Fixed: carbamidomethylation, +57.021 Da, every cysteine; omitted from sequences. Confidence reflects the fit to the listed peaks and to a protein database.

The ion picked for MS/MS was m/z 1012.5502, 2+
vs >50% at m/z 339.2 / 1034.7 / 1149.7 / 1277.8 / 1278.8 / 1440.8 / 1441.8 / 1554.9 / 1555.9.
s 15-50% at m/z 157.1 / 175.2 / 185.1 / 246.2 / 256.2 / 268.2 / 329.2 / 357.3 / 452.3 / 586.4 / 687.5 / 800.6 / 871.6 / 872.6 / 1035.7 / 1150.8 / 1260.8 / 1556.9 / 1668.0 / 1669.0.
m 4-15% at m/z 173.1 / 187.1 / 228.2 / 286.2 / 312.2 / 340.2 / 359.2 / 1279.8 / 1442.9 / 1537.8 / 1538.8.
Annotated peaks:
175.2	y1 +R
246.2	y2 +A
359.2	y3 +L
586.4	y5 +NL
687.5	y6 +T
800.6	y7 +L
871.6	y8 +A
1034.7	y9 +Y
1149.7	y10 +D
1277.8	y11 +Q
1440.8	y12 +Y
1554.9	y13 +N
1668.0	y14 +I
185.1	b2 +AL
256.2	b3 +A
357.3	b4 +T
1260.8	y11-17
1537.8	y13-17
339.2	b4-18
452.3	b5-18
329.2	a4
157.1	a2 or y1-18
228.2	y2-18 or a3
872.6	y8 13C
1035.7	y9 13C
1150.8	y10 13C
1278.8	y11 13C
1441.8	y12 13C
1538.8	y13-17 13C
1555.9	y13 13C
1669.0	y14 13C
Candidates:
1. ALATINYQDYALTNLLAR	secure
Formula: C91H146N24O28
Calculated mass: 2023.0738 Da
Protein match: RNA-editing substrate-binding complex 8 protein HEAT repeats domain-containing protein (Tb10.6k15.0160, Q389W5)
Organism: Trypanosoma brucei
Order not shown by the fragments: A1-L2, N14-L15

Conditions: Species: Trypanosoma brucei. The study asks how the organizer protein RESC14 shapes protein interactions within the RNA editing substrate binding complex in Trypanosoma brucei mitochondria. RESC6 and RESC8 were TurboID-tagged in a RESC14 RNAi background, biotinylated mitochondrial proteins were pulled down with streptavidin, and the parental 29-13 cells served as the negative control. Conditions of this sample: strain: procyclic form 29-13; material: mitochondrial extract; extract: streptavidin pulldown of biotinylated proteins; genotype: RESC6-TurboID, RESC14 RNAi. Enzyme: trypsin. The fragmentation method was HCD, and the measurements were made on Orbitrap Fusion Lumos. Expect fragment mass errors of up to 0.5 m/z.